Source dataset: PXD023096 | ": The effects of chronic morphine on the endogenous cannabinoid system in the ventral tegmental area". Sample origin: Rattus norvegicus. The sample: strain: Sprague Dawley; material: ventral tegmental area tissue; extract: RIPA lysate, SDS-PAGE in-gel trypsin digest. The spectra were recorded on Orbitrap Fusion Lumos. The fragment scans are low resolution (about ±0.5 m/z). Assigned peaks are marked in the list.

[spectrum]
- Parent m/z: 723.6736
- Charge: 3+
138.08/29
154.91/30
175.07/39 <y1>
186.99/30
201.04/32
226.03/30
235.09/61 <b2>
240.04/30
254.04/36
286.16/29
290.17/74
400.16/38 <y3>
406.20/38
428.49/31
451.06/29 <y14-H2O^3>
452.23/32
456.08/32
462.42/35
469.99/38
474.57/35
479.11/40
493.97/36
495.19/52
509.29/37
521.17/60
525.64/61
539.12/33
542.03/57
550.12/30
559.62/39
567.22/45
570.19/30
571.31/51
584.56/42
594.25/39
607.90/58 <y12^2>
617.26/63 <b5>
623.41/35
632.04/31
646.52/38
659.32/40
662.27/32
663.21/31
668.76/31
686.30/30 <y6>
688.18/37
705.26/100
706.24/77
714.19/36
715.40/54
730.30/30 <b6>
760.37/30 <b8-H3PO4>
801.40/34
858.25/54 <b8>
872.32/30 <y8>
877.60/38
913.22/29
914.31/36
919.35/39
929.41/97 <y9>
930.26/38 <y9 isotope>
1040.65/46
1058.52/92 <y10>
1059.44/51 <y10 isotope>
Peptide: HPS[Phospho]SQLAGPGVEGGEGTQKPR [55%] / HPSS[Phospho]QLAGPGVEGGEGTQKPR [45%]
Protein match: Proline-rich transmembrane protein 2 (Prrt2, D3ZFB6)
Organism: Rattus norvegicus